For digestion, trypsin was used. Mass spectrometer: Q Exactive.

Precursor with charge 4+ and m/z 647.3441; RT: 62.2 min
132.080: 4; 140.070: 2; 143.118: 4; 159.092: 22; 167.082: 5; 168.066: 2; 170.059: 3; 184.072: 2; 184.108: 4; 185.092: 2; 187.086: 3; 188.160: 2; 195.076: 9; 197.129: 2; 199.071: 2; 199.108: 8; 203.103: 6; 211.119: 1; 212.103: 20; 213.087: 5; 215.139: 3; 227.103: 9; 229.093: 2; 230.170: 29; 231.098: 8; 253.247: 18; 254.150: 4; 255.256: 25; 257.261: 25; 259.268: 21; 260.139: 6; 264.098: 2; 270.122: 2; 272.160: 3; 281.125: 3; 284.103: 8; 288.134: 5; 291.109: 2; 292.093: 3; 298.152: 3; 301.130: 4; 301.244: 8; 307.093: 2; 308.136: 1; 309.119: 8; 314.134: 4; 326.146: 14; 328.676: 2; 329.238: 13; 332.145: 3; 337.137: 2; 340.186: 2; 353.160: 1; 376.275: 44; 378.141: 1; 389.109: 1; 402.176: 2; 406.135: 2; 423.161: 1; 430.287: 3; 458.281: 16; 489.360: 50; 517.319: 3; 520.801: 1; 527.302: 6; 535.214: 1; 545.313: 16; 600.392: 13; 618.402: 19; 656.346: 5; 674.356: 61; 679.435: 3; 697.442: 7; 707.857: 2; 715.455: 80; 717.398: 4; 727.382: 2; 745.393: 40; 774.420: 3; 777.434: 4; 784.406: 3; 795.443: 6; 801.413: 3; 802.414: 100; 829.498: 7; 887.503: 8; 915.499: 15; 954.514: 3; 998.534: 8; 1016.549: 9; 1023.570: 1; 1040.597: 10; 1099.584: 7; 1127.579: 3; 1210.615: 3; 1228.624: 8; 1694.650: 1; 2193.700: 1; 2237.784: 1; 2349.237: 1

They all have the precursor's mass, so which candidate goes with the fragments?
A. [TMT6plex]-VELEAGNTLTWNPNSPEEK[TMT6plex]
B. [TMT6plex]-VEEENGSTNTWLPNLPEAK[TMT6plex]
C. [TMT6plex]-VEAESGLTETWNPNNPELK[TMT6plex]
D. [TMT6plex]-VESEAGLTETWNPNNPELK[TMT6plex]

(D)

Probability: 99%
Marked peaks:
ion	m/z
b6	802.41
y4	715.46
b4	674.36
y2	489.36
y1	376.28
b5	745.39
whole tag	230.17
immonium W	159.09
int(NP)	212.10
y3	618.40
b2	458.28
b3	545.31
b7	915.50
int(NPN)	326.15
y3-H2O	600.39
b1	329.24
y7	1040.60
b8	1016.55
int(PE)	227.10
int(PE-CO)	199.11
b10-H2O	1228.62
a7	887.50
a1	301.24
b8-H2O	998.53
int(TE)	231.10
y4-H2O	697.44
y5	829.50
b3-H2O	527.30
int(TW-CO)	260.14
int(TE-CO)	203.10
int(TE-H2O)	213.09
int(TW)	288.13
b4-H2O	656.35
a5	717.40
int(GLT-H2O)	254.15
int(WN)	301.13
int(NP-CO)	184.11
int(TET-H2O)	314.13
int(TET)	332.15
b9-H2O	1127.58
a3	517.32
int(GLT)	272.16
a2	430.29
int(LT)	215.14
a6	774.42
b6-H2O	784.41
int(LT-H2O)	197.13
int(TWN)	402.18
int(NN)	229.09
int(TW-H2O)	270.12
int(PEL)	340.19
b5-H2O	727.38
y7-NH3	1023.57
y7 2+	520.80